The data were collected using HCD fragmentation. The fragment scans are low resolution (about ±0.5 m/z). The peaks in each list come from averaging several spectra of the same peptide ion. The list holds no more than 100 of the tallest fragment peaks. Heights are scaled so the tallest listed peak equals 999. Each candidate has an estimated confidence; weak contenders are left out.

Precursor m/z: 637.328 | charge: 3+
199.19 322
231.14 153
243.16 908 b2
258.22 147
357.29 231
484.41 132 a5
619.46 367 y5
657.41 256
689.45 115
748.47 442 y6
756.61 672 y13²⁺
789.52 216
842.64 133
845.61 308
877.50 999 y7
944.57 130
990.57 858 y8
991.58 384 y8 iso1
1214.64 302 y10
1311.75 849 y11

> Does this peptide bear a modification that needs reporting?
Negative.

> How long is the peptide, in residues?
Peptide length = 17 residues.

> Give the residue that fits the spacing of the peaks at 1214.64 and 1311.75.
That is a gap of 97.11, so it matches proline (P) (residue mass 97.05).

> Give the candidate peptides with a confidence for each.
- LEGVLSPSHLEEMELAR [0.99]

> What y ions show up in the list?
y5, y6, y7, y8, y10, y11 and y13.

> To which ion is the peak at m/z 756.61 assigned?
Ion: y13²⁺. m/z: 756.61. Corresponds to the last 13 residues (LSPSHLEEMELAR), charge 2+.